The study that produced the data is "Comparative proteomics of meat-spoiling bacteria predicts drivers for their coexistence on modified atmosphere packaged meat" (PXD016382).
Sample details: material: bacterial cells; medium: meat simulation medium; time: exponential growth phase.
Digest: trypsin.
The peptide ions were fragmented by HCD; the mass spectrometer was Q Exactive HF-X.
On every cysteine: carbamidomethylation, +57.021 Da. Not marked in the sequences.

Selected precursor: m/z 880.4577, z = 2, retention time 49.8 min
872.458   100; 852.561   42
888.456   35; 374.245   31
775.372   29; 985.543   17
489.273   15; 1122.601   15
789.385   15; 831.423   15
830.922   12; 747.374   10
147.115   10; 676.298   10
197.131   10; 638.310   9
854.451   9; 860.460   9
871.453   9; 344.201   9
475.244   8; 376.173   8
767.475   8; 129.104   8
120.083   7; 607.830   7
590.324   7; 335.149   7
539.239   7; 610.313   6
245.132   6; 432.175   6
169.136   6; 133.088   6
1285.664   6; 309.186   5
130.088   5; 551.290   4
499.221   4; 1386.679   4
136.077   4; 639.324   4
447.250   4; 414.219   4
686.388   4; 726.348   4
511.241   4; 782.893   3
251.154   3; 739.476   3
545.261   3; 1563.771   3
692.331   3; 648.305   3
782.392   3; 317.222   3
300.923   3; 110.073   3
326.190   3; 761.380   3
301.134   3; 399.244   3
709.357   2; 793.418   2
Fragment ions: 147.115 y1 +K; 317.222 y3 +GI; 374.245 y4 +G; 489.273 y5 +N[+0.9840]; 590.324 y6 +T; 872.458 y9 +PGQ; 985.543 y10 +I; 1122.601 y11 +H; 1285.664 y12 +Y; 1563.771 y14 +FM; 782.392 y14^2; 830.922 y15^2 +P; 197.131 b2 +VP; 344.201 b3 +F; 475.244 b4 +M; 638.310 b5 +Y; 775.372 b6 +H; 888.456 b7 +I; 1386.679 b12; 129.104 y1-H2O; 130.088 y1-NH3; 854.451 y9-H2O; 326.190 b3-H2O; 169.136 a2; 447.250 a4; 610.313 a5; 747.374 a6; 860.460 a7; 871.453 p-H2O^2; 245.132 int(PF); 251.154 int(HI); 301.134 int(YH); 376.173 int(PFM); 414.219 int(YHI); 432.175 int(MYH); 499.221 int(PGQTN[+0.9840]); 539.239 int(PFMY); 545.261 int(MYHI); 676.298 int(PFMYH); 789.385 int(PFMYHI); 110.073 imm H; 120.083 imm F; 136.077 imm Y; 782.893 y14^2 isotope; 831.423 y15^2 isotope
ID: VPFMYHIPGQTN[+0.9840]GGIK
Conf.: 99%
Alternative assignments: -
PTMs: deamidation on N12
Chemical formula: C81H122N20O22S
Calculated monoisotopic mass: 1758.8763 Da
Share of listed intensity explained: 81%
Bond coverage: 12 of 15
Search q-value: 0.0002
From protein: LTA synthase family protein (RAK27_01145, A0AAW9K4K4)
Position in protein: 520-535
Residues the ladder does not order: P8-Q10, G14-I15